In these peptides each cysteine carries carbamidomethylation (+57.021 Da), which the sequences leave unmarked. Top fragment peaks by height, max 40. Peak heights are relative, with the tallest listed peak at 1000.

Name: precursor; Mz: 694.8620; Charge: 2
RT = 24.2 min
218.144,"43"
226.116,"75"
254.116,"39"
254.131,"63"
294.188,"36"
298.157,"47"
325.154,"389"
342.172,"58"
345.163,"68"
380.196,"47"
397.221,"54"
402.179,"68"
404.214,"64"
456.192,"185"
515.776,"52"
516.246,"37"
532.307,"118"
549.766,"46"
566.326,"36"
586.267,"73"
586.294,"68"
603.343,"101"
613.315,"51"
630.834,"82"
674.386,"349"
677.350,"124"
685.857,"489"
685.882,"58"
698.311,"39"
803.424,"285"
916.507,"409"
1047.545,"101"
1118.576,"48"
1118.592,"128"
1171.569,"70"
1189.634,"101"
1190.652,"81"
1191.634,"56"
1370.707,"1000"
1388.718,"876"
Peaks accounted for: 404.214 -> y4, 532.307 -> y5, 603.343 -> y6, 674.386 -> y7, 803.424 -> y8, 916.507 -> y9, 1047.545 -> y10, 1118.592 -> y11, 1189.634 -> y12, 630.834 -> y13 2+, 342.172 -> b4, 586.294 -> b6, 1171.569 -> b12, 254.116 -> b3-NH3, 325.154 -> b4-NH3, 456.192 -> b5-NH3, 698.311 -> b7-NH3, 685.857 -> p-H2O 2+, 1388.718 -> p
Proposed peptides: {"QAAAMLEAAKADAK": "firm, 99%"}
Mods: none; Elemental formula: C58H101N17O20S; Calculated monoisotopic mass: 1387.7129 Da; Matched intensity: 65%; Cleavages seen: 11 of 13; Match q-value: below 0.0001; Protein: ATP synthase subunit b (atpF, Q9AB66); Protein's organism: Caulobacter vibrioides; Residues whose order the peaks leave open: A11-D12, A13-K14

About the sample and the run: This sample is of Caulobacter vibrioides NA1000 origin. Sample details: strain: NA1000; material: whole cells. Digestion enzyme: trypsin. Instrument | timsTOF Pro.